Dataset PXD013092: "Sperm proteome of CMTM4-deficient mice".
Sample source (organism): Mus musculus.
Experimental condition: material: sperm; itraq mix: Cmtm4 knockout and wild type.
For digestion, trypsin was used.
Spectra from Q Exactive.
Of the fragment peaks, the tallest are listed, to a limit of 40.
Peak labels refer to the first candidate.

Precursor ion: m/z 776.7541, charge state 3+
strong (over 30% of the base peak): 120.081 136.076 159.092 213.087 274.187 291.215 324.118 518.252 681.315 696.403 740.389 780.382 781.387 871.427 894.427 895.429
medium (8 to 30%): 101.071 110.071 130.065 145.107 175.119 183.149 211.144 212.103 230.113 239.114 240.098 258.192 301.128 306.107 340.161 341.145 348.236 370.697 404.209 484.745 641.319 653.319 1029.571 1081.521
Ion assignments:
- 274.187: y2
- 136.076: immonium Y
- 120.081: immonium F
- 871.427: b6
- 740.389: b5
- 696.403: y6
- 175.119: y1
- 641.319: b4
- 110.071: immonium H
- 1029.571: y9
- 484.745: b7^2+
- 370.697: b5^2+
Best match: (+144.10)-VHMEVMPLFAGYLPLPDVR
Chance of being right: 90%
Lower-ranked matches: none close
Precursor mass error: +4.8 ppm | Matched intensity: 30% | Backbone bonds with an ion: 8 of 18 | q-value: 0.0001 | Species: Mus musculus | Residues the ladder does not order: V1-E4, L8-A10, G11-L13, P14-D17